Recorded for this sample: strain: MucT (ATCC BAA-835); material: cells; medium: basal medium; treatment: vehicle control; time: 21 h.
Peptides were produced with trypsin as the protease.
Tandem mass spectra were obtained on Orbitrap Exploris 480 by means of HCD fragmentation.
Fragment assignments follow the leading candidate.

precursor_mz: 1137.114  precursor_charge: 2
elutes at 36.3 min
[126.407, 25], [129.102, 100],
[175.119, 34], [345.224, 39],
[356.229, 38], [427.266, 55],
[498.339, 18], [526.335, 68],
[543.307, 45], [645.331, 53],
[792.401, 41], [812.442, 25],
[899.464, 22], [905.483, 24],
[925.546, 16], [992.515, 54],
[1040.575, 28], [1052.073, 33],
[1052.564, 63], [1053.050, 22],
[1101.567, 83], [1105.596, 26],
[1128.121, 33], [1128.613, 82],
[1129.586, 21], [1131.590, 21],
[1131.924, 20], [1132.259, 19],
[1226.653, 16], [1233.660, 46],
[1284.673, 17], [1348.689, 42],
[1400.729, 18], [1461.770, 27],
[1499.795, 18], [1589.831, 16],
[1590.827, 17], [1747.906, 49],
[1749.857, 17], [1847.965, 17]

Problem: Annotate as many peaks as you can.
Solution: 175.12: y1, 345.22: y3, 356.23: b4, 427.27: b5, 498.34: a6, 526.34: b6, 645.33: y6, 792.40: y7, 905.48: y8, 925.55: b10, 992.52: y9, 1040.58: b11, 1105.60: y10, 1128.12: precursor-18^2, 1128.61: precursor-17^2, 1233.66: y11, 1348.69: y12, 1461.77: y13, 1589.83: y14, 1590.83: y14+i, 1747.91: y16

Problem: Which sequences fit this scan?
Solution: GLKGAVGTQLDQLSLFGQDAVR - 99%

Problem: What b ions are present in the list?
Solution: b4, b5, b6, b10 and b11.